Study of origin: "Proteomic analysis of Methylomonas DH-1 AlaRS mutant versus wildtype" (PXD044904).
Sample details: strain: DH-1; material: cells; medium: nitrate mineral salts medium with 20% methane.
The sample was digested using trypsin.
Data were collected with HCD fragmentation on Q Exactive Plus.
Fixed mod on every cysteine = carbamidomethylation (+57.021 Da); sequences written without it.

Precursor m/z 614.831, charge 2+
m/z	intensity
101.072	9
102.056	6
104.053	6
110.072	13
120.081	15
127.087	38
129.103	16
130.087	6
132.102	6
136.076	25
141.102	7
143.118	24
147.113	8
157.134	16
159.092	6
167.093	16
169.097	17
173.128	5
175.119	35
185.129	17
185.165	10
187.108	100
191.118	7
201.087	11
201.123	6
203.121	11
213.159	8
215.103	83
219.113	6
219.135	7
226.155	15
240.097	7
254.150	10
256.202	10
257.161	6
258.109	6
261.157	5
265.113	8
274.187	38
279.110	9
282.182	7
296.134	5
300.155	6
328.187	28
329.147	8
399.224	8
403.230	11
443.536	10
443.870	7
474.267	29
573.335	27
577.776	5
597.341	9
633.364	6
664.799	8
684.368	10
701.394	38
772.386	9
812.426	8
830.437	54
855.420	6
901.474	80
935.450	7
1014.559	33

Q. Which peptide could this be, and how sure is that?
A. DVLAEQVAEVR
Certainty: 0.99

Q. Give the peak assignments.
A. imm(Q) (101.072), imm(E) (102.056), int LA-CO (157.134), y1 (175.119), int LA (185.129), int VL-CO (185.165), a2 (187.108), int AE (201.087), int VL (213.159), b2 (215.103), int EQ-H2O (240.097), y2-NH3 (257.161), int EQ (258.109), y2 (274.187), int VAE (300.155), b3 (328.187), int AEQ (329.147), b4 (399.224), y3 (403.230), y4 (474.267), y5 (573.335), y6-NH3 (684.368), y6 (701.394), y7-H2O (812.426), y7 (830.437), y8 (901.474), y9 (1014.559)

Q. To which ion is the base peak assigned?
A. m/z: 187.108 | Ion: a2 | Description: the first 2 residues (DV), charge 1+, minus CO